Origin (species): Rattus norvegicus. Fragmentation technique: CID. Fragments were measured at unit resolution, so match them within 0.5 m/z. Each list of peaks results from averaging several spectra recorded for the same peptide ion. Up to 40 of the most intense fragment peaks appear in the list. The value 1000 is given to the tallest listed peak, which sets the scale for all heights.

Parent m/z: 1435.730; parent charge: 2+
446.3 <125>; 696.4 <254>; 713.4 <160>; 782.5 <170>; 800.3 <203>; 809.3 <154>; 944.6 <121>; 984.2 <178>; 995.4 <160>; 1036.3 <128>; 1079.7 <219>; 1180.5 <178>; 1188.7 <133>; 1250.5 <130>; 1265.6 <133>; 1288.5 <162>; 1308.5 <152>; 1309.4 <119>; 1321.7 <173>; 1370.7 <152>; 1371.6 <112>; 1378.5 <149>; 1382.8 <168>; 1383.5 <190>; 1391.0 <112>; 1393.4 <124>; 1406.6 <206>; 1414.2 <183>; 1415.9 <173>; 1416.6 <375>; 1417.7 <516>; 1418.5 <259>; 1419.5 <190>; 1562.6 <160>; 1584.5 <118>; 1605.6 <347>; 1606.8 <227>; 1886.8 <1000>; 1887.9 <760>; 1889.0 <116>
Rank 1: DLAATQISPSPPSPSIQGQSVLSYSPSR - 90%
Modifications: none | Chemical formula: C124H200N34O44 | Calculated mass: 2869.4458 Da | Matched intensity: 56% | Bond coverage: 12 of 27 | Protein: Transmembrane protein 209 (Tmem209, Q68FR5) | Location: 119-146 | Organism: Rattus norvegicus
Fragment ions: 446.3 = y4, 696.4 = y6 or b7-NH3, 713.4 = b7, 800.3 = b8, 809.3 = y7, 984.2 = b10, 995.4 = y9, 1036.3 = y20²⁺, 1079.7 = y21²⁺, 1180.5 = y11, 1250.5 = y24²⁺, 1265.6 = b13, 1308.5 = y12, 1309.4 = y12 isotope, 1321.7 = y26²⁺, 1378.5 = y27²⁺, 1562.6 = b16, 1605.6 = y15, 1886.8 = y18, 1887.9 = y18 isotope